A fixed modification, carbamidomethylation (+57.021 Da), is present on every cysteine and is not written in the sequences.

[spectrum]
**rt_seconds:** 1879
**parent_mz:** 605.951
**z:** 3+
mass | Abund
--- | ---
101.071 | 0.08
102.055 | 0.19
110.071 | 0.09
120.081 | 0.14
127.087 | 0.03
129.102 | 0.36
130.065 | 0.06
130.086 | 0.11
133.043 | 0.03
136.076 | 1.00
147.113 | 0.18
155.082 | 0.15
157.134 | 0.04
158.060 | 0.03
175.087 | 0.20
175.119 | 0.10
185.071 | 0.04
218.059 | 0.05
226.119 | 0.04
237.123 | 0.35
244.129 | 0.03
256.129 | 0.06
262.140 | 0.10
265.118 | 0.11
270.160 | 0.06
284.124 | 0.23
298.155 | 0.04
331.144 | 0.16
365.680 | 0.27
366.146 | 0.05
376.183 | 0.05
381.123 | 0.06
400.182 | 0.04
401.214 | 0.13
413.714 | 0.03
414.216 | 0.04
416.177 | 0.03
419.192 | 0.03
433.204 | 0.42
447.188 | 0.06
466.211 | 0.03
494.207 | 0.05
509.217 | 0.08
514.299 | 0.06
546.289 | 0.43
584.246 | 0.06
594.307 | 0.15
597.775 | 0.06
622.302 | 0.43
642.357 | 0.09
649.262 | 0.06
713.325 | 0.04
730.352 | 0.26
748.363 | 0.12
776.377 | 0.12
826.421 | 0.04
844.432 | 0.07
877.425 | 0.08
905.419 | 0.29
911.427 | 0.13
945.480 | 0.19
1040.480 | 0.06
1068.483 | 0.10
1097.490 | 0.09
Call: KYCGLPGEYW[+15.9949]LGNDK [high]
Theoretical neutral mass: 1814.8298 Da | Share of listed intensity explained: 72% | Cleavages seen: 11 of 14 | Taxon: Mus musculus | Measured neutral mass: 1814.831 Da | Order not fixed by the main ion series: K1-G4
Assigned peaks: 136.08 [imm Y], 546.29 [y5], 622.30 [b5], 433.20 [y4], 129.10 [y1-H2O], 905.42 [b8], 365.68 [y6-H2O^2], 730.35 [y6-H2O], 284.12 [int PGE], 102.06 [imm E], 147.11 [y1], 331.14 [int CGL], 155.08 [int PG], 594.31 [a5], 911.43 [y7], 776.38 [b7], 748.36 [y6], 130.09 [y1-NH3], 1068.48 [b9], 262.14 [y2], 1097.49 [y9], 877.43 [a8], 509.22 [b4], 649.26 [int PGEYW[+15.9949]], 597.78 [y10^2], 381.12 [int YCG], 447.19 [int PGEY], 366.15 [int YW[+15.9949]], 376.18 [y3], 218.06 [int CG], 494.21 [int YCGL], 400.18 [int LGND], 127.09 [int PG-CO], 133.04 [imm C(cam)], 244.13 [y2-H2O], 416.18 [y4-NH3]

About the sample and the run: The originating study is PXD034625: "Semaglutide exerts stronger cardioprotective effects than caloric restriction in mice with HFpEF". Source species: Mus musculus. Digestion of the proteins employed trypsin. MS/MS fragmentation: HCD.